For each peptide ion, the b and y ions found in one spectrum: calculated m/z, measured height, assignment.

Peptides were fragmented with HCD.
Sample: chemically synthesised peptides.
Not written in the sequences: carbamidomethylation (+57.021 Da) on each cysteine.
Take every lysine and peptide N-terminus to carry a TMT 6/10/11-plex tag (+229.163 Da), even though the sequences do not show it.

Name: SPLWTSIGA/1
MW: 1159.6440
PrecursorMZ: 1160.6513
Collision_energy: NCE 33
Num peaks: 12
317.20 779 b1
347.19 20 y4
414.26 50 b2
448.24 20 y5
527.34 999 b3
634.32 30 y6
713.42 899 b4
814.47 739 b5
844.46 150 y8
901.50 889 b6
1014.58 370 b7
1071.60 180 b8

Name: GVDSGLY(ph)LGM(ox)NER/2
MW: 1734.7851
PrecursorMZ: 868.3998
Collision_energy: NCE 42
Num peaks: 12
175.12 689 y1
287.19 569 b1
304.16 180 y2
386.26 300 b2
418.20 230 y3
501.29 999 b3
588.32 170 b4
622.26 10 y5
645.34 450 b5
758.42 480 b6
1001.45 200 b7
1114.54 40 b8

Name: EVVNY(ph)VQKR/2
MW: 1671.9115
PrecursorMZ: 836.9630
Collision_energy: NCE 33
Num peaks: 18
175.12 679 y1
359.21 999 b1
458.28 799 b2
532.38 240 y2
557.35 519 b3
608.33 110 y7 2+
657.86 450 y8 2+
660.44 150 y3
671.39 240 b4
749.91 440 b8 2+
914.42 140 b5
1002.53 200 y5
1013.49 120 b6
1116.58 330 y6
1141.55 90 b7
1215.64 400 y7
1314.71 300 y8
1498.81 290 b8

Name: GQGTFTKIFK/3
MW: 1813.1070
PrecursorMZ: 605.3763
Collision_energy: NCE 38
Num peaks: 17
287.19 380 b1
376.28 759 y1
415.25 280 b2
472.27 120 b3
497.35 190 y4 2+
523.34 999 y2
547.87 290 y5 2+
573.32 250 b4
589.85 779 b7 2+
621.40 230 y6 2+
636.43 470 y3
646.39 659 b8 2+
671.93 140 y7 2+
700.44 460 y8 2+
719.93 300 b9 2+
764.47 220 y9 2+
1094.73 60 y5

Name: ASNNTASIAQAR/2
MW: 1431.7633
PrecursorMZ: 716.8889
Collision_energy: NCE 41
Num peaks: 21
175.12 769 y1
246.16 130 y2
301.21 290 b1
374.21 80 y3
388.24 160 b2
445.25 140 y4
502.28 180 b3
558.34 50 y5
616.33 310 b4
645.37 90 y6
716.40 180 y7
717.37 999 b5
788.41 240 b6
817.45 100 y8
875.44 440 b7
931.50 100 y9
988.53 100 b8
1045.54 100 y10
1059.56 130 b9
1132.57 250 y11
1187.62 40 b10

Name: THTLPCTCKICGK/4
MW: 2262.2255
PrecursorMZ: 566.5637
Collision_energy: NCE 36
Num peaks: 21
234.64 140 b2 2+
285.17 370 b3 2+
297.17 10 y3 2+
331.22 60 b1
341.71 50 b4 2+
376.28 60 y1
433.30 150 y2
468.28 240 b2
470.25 10 b6 2+
527.95 300 y9 3+
532.34 100 y5 2+
565.64 10 y10 3+
569.32 370 b3
593.33 300 y3
612.35 200 y6 2+
662.88 420 y7 2+
682.41 290 b4
706.41 110 y4
742.89 360 y8 2+
791.42 999 y9 2+
847.96 20 y10 2+